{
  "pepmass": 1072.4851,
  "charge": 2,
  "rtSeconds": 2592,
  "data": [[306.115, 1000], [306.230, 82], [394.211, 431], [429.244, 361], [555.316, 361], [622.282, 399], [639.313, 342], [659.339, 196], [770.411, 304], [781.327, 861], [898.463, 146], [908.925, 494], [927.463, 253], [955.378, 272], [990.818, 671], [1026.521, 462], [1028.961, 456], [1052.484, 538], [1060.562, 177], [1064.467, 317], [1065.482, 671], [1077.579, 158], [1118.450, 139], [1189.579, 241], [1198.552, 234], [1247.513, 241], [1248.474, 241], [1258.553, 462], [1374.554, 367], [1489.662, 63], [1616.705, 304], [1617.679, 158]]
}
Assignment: VSQAAAELQQYC[+71.0371]M[+15.9949]QNAC[+71.0371]K (high, 90%)
Modifications: propionamide on C12, oxidation on M13 and propionamide on C17
Molecular formula: C87H142N26O31S3
Calculated mass: 2142.9496 Da
Intensity explained: 30%
From protein: Guanine nucleotide-binding protein G(I)/G(S)/G(O) subunit gamma-10 (GNG10, P50151)
Position in protein: 28-45
Species: Homo sapiens
Measured neutral mass: 2142.956 Da
Fragment annotation: 781.327: y6, 955.378: y7, 1118.450: y8, 1374.554: y10, 1616.705: y12, 770.411: b8, 898.463: b9, 1026.521: b10, 1189.579: b11, 639.313: b7-H2O

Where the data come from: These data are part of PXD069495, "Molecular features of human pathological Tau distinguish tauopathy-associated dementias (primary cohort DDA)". The biological source of the sample is Homo sapiens. The sample: material: cerebral cortex; clinical group: chronic traumatic encephalopathy; extract: sarkosyl-insoluble fraction. Digestion of the proteins employed trypsin. The peptides were measured on timsTOF Pro.